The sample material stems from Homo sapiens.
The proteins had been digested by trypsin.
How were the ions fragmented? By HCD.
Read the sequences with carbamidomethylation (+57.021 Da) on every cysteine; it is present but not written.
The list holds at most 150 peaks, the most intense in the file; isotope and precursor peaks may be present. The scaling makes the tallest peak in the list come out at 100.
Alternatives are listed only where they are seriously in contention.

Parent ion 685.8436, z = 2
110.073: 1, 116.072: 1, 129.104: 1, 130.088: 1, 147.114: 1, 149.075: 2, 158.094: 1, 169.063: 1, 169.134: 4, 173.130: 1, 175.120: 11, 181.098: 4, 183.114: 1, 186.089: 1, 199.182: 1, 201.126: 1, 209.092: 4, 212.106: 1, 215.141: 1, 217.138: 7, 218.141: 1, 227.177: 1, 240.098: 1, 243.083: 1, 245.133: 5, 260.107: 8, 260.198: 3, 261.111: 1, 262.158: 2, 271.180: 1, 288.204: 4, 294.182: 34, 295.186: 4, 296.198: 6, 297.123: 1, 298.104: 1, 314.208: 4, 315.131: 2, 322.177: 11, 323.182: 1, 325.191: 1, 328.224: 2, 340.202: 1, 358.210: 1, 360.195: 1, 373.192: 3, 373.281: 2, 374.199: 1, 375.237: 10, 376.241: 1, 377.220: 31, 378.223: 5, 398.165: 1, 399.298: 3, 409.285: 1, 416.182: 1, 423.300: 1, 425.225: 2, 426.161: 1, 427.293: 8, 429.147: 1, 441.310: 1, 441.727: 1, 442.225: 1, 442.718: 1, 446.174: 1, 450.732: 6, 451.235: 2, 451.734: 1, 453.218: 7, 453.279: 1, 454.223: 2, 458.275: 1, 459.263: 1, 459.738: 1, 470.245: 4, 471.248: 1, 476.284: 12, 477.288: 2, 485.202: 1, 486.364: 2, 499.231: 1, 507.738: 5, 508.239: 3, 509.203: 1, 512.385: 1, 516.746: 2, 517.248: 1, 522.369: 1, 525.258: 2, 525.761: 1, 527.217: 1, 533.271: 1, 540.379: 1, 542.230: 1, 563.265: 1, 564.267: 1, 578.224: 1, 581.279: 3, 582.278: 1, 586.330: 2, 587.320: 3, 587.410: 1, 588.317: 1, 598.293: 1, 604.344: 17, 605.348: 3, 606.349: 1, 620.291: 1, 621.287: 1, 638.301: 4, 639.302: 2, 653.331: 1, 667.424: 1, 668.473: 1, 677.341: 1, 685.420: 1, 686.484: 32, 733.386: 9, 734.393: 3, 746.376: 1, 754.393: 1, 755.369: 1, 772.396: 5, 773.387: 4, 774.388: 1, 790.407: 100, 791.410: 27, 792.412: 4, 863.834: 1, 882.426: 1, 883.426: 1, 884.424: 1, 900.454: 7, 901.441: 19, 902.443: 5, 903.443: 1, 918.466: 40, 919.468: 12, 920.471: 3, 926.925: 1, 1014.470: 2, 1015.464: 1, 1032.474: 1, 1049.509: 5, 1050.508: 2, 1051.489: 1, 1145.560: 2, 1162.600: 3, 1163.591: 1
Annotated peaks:
158.094,y1-NH3
173.130,SI-CO internal
175.120,y1
181.098,a2
183.114,SI-H2O internal
186.089,QG internal
201.126,SI internal
209.092,b2
217.138,LM-CO internal
218.141,LM-CO internal 13C
245.133,LM internal
260.107,MQ internal
261.111,MQ internal 13C
271.180,y2-NH3
288.204,y2
294.182,a3
295.186,a3 13C
297.123,QGE-H2O internal
315.131,QGE internal
322.177,b3
323.182,b3 13C
358.210,y3-NH3
373.192,LMQ internal
374.199,LMQ internal 13C
375.237,y3
376.241,y3 13C
416.182,GEQT internal
425.225,a4
446.174,MQGE internal
450.732,y8-H2O++
451.235,y8-H2O++ 13C
451.734,y8-H2O++ 13C2
453.218,b4
454.223,b4 13C
458.275,y4-H2O
459.263,y4-NH3
459.738,y8++
470.245,PLMQ internal
471.248,PLMQ internal 13C
476.284,y4
477.288,y4 13C
516.746,y9-NH3++
517.248,y9-NH3++ 13C
525.258,y9++
525.761,y9++ 13C
563.265,b5-H2O
564.267,b5-H2O 13C
581.279,b5
582.278,b5 13C
586.330,y5-H2O
587.320,y5-NH3
588.317,y5-NH3 13C
604.344,y5
605.348,y5 13C
606.349,y5 13C2
620.291,b6-H2O
638.301,b6
639.302,b6 13C
733.386,y6
734.393,y6 13C
772.396,y7-H2O
773.387,y7-NH3
774.388,y7-NH3 13C
790.407,y7
791.410,y7 13C
792.412,y7 13C2
900.454,y8-H2O
901.441,y8-NH3
902.443,y8-NH3 13C
903.443,y8-NH3 13C2
918.466,y8
919.468,y8 13C
920.471,y8 13C2
1032.474,y9-NH3
1049.509,y9
1050.508,y9 13C
1145.560,y10-NH3
1162.600,y10
Best candidate: [Gln->pyro-Glu]-QPLMQGEQTSIR
Match probability: 0.99
PTMs: cyclisation to pyroglutamate on the N-terminus | Chemical formula: C57H95N17O20S | Precursor error: +4.8 ppm | Explained intensity: 75% | Bond coverage: 10 of 11 | From protein: Kelch-like protein 34 (KLHL34, Q8N239) | Observed mass: 1369.673 Da | Stretches of unproven order: Q1-P2